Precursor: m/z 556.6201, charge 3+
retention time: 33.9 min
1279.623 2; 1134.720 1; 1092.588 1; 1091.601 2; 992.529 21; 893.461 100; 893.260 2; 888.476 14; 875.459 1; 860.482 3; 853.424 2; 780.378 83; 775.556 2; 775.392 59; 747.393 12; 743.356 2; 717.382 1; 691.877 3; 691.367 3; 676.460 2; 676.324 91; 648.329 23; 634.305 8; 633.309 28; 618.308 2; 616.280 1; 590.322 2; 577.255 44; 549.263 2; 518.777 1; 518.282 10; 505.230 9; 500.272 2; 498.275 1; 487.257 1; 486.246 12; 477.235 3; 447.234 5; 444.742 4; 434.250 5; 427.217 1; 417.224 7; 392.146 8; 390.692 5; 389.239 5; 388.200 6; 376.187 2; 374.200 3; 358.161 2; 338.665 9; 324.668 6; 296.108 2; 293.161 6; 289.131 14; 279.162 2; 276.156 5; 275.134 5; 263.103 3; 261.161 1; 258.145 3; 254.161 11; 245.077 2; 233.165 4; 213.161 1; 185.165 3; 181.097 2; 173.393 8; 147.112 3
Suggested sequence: RPYC(cam)VVLFDEIEK, probability 0.99
Modifications: carbamidomethylation on C4
Precursor error: -0.2 ppm
Intensity explained: 87%
Backbone bonds with an ion: 11 of 12
Observed mass: 1666.838 Da
Explained peaks:
- y1, 147.112
- y2, 276.156
- y3, 389.239
- y4, 518.282
- y5, 633.309
- y6, 780.378
- y6^2+, 390.692
- y7, 893.461
- y7^2+, 447.234
- y8, 992.529
- y9, 1091.601
- b2, 254.161
- b3, 417.224
- b4, 577.255
- b4^2+, 289.131
- b5, 676.324
- b5^2+, 338.665
- b6, 775.392
- b6^2+, 388.200
- b7, 888.476
- b7^2+, 444.742
- b10, 1279.623
- y2-18, 258.145
- y4-18, 500.272
- y5-17, 616.280
- y7-18, 875.459
- a4, 549.263
- a5, 648.329
- a6, 747.393
- a7, 860.482
- int. VL-28, 185.165
- int. VL, 213.161
- int. LF-28, 233.165
- int. DE, 245.077
- int. LF, 261.161
- int. FD, 263.103
- int. DEI, 358.161
- int. LFD, 376.187
- int. FDE, 392.146
- int. LFDE, 505.230

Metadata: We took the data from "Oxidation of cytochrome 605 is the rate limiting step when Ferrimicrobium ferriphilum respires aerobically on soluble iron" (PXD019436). In terms of species, the sample is from Ferrimicrobium acidiphilum DSM 19497. The study asks which respiratory proteins let the acidophilic actinobacterium Ferrimicrobium acidiphilum oxidise extracellular ferrous iron, combining in situ absorbance kinetics on intact cells with genomic and proteomic analysis. For the proteome, a single cell pellet was digested and fractionated offline into 12 fractions, each analysed by LC-MS/MS. Conditions of this sample: run type: fraction series; strain: DSM 19497; material: cells; fraction: basic reverse phase fraction 10. Proteolysis: trypsin. Instrument = Orbitrap Fusion; fragmentation = HCD.